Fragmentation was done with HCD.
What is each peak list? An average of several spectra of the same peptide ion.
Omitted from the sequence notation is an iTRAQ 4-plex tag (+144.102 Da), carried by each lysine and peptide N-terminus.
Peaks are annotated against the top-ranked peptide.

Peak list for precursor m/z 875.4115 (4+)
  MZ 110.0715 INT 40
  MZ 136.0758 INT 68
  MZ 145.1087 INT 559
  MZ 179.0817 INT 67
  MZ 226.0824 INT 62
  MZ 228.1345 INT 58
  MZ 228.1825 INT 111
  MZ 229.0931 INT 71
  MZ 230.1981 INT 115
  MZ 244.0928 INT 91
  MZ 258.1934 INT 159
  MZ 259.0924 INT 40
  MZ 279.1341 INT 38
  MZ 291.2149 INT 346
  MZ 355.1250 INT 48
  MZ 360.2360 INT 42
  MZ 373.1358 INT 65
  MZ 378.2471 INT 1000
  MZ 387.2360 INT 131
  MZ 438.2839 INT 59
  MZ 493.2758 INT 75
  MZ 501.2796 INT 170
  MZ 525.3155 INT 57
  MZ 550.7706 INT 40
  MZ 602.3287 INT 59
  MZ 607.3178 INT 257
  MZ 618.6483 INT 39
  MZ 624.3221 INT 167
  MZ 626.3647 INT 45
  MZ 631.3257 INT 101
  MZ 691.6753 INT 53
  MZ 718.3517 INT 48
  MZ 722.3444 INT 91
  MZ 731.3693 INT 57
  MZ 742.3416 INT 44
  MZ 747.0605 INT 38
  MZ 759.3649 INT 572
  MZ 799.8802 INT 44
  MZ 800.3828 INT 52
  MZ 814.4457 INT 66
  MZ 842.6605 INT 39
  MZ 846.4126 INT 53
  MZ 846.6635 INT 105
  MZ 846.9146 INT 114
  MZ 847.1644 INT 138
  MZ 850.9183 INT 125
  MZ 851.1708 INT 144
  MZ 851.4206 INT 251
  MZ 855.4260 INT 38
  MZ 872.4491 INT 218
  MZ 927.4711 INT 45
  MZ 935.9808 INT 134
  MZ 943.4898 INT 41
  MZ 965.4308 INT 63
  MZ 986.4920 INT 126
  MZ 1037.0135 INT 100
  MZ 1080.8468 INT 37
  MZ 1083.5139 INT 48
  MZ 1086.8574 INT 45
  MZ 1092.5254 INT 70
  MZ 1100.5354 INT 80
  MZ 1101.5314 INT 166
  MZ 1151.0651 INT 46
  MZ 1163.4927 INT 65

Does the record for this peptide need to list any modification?
Yes - phosphorylation on S16.

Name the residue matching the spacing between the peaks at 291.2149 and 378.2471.
Gap of 87.0322 observed, consistent with residue mass 87.0320 for serine (S).

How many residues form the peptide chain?
Residue count: 24.

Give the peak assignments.
| m/z | ion |
|---|---|
| 291.21 | y1 |
| 378.25 | y2 |
| 493.28 | y3 |
| 607.32 | y4 |
| 722.34 | y5 |
| 965.43 | y7 |
| 258.19 | b1 |
| 387.24 | b2 |
| 501.28 | b3 |
| 759.36 | b5 |
| 872.45 | b6 |
| 986.49 | b7 |
| 1100.54 | b8 |
| 360.24 | y2-H2O |
| 1163.49 | y9-H3PO4 |
| 718.35 | y10-H3PO4^2+ |
| 799.88 | y11-H3PO4^2+ |
| 935.98 | y12-H3PO4^2+ |
| 1037.01 | y14-H3PO4^2+ |
| 1101.53 | y15-H3PO4^2+ |
| 1151.07 | y16-H3PO4^2+ |
| 742.34 | b5-NH3 |
| 855.43 | b6-NH3 |
| 1083.51 | b8-NH3 |
| 230.20 | a1 |
| 731.37 | a5 |
| 850.92 | prec-H3PO4^4+ |
| 226.08 | internal EN-H2O |
| 228.13 | internal LN |
| 229.09 | internal NN |
| 244.09 | internal EN |
| 259.09 | internal EE |
| 355.13 | internal ENE-H2O |
| 373.14 | internal ENE |
| 136.08 | Y immonium |
| 145.11 | intact tag |
| 800.38 | y11-H3PO4^2+ 13C |
| 851.17 | prec-H3PO4^4+ 13C |
| 851.42 | prec-H3PO4^4+ 13C2 |

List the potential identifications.
IENEELNNVESDKYKS(+79.97)ENEDNDSK - secure